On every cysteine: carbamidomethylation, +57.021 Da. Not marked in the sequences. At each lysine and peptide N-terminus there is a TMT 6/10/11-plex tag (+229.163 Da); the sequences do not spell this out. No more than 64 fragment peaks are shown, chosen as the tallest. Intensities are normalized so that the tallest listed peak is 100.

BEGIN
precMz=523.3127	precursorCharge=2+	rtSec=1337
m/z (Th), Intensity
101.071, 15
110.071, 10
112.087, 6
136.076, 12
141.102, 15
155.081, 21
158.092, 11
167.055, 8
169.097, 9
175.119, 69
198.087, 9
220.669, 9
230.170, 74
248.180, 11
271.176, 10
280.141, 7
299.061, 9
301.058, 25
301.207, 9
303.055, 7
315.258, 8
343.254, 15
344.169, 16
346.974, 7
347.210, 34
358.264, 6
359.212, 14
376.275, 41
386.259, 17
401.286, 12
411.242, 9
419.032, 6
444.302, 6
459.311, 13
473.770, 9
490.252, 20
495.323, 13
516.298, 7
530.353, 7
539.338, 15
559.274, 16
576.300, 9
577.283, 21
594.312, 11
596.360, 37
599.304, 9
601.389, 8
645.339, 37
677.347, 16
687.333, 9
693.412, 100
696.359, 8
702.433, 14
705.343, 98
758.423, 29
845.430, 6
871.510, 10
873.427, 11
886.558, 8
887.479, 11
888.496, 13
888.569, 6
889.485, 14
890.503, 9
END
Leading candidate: ATNELLR - firm
Mods: only the fixed ones
Elemental formula: C42[13C]4H81N12[15N]O14
Error: -2.1 ppm
Bonds covered: 5 of 6
Precursor neutral mass: 1044.611 Da
Order taken from the database: T2-N3
Assigned peaks: 112.09 -> immonium R-NH3, 158.09 -> y1-NH3, 175.12 -> y1, 230.17 -> cleaved tag, 271.18 -> y2-NH3, 301.21 -> b1, 401.29 -> y3, 516.30 -> b3, 645.34 -> b4, 758.42 -> b5, 871.51 -> b6

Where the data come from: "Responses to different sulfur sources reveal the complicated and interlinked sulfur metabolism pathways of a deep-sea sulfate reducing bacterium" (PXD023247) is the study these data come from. Material from Oceanidesulfovibrio marinus was analysed. Recorded for this sample: run type: fraction series; strain: CS1; material: cells. The digest was prepared with trypsin. These are HCD spectra acquired on Q Exactive Plus.